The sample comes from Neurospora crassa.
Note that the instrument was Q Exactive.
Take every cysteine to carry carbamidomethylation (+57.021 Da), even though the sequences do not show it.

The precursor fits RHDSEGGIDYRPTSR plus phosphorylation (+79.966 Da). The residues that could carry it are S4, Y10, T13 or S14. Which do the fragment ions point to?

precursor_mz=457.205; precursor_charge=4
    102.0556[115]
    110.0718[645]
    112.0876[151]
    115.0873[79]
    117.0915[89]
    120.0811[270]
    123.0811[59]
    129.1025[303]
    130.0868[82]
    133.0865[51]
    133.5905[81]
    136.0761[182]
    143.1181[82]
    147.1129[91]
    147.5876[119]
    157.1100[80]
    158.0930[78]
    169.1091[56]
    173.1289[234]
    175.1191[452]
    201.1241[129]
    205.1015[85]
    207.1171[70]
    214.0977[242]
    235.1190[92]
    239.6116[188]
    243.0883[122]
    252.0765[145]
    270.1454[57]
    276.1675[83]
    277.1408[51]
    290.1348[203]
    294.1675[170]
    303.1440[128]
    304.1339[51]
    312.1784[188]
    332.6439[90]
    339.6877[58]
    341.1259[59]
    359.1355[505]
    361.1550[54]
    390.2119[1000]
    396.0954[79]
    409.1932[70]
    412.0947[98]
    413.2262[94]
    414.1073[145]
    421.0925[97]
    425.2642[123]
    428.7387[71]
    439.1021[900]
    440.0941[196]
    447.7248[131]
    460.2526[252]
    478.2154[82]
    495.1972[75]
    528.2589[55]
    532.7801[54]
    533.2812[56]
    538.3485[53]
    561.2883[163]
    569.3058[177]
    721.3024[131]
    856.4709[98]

Modification at S4 explains y6++ at 390.2119, y7++ at 447.7248 and y10++ at 561.2883; modification at Y10 does not. What is seen for y6++ at 390.2119, y4 at 460.2526 and y10++ at 561.2883 fits S4 and does not fit T13. Placement on S4 fits y6++ at 390.2119, y4 at 460.2526 and y10++ at 561.2883; placement on S14 does not. RHDS(+79.97)EGGIDYRPTSR, modified at S4.

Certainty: confident
Peaks accounted for: 102.0556 imm E; 110.0718 imm H; 112.0876 imm R-NH3; 136.0761 imm Y; 147.5876 b2++; 157.1100 y1-H2O; 158.0930 y1-NH3; 175.1191 y1; 205.1015 b3++; 239.6116 b4-H3PO4++; 277.1408 b2-NH3; 294.1675 b2; 304.1339 b5-H3PO4++; 332.6439 b6-H3PO4++; 361.1550 b7-H3PO4++; 390.2119 y6++; 409.1932 b3; 447.7248 y7++; 460.2526 y4; 478.2154 b4-H3PO4; 532.7801 y9++; 533.2812 y9++ isotope; 561.2883 y10++; 721.3024 b7-H3PO4